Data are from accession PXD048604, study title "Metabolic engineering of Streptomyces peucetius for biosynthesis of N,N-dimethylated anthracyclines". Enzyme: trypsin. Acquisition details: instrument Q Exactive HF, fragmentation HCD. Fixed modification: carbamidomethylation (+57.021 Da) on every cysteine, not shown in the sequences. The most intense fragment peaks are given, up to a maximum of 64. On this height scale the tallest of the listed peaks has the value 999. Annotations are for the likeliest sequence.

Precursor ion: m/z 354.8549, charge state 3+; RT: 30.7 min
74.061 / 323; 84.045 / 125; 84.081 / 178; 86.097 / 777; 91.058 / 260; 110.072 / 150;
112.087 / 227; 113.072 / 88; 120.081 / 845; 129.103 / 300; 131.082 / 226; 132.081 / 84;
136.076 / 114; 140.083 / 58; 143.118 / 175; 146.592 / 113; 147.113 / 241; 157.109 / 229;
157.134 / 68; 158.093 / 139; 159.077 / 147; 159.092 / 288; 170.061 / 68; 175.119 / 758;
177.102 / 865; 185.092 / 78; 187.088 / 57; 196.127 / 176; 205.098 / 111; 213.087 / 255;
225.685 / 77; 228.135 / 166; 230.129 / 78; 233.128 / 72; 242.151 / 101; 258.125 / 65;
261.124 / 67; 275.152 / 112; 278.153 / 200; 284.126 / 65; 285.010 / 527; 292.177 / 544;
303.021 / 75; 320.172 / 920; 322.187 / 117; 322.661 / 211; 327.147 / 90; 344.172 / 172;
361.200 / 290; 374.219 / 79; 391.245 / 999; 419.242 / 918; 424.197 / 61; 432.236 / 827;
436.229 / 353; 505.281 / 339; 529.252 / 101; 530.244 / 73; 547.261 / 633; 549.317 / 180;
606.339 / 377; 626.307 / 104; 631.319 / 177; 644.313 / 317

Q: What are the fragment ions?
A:
- y1 +R, 175.119
- y2 +W, 361.200
- y3 +A, 432.236
- y4 +D, 547.261
- y5 +P, 644.313
- y5^2, 322.661
- b2 +RY, 320.172
- b3 +V, 419.242
- b5 +PD, 631.319
- y1-18, 157.109
- y1-17, 158.093
- y2-17, 344.172
- y4-18, 529.252
- y5-18, 626.307
- a2, 292.177
- a3, 391.245
- int PD-28, 185.092
- int PD, 213.087
- int AW-28, 230.129
- int AW, 258.125
- int PDA, 284.126
- imm(R-17), 112.087
- imm(Y), 136.076
- imm(W), 159.092

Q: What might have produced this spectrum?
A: RYVPDAWR
Estimated confidence: almost certain

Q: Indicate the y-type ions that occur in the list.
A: y1, y2, y3, y4 and y5.

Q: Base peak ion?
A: Ion: a3. m/z: 391.245. Corresponds to the first 3 residues (RYV), charge 1+, minus CO.

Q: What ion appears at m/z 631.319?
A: The ion b5 accounts for m/z 631.319: the first 5 residues (RYVPD), charge 1+.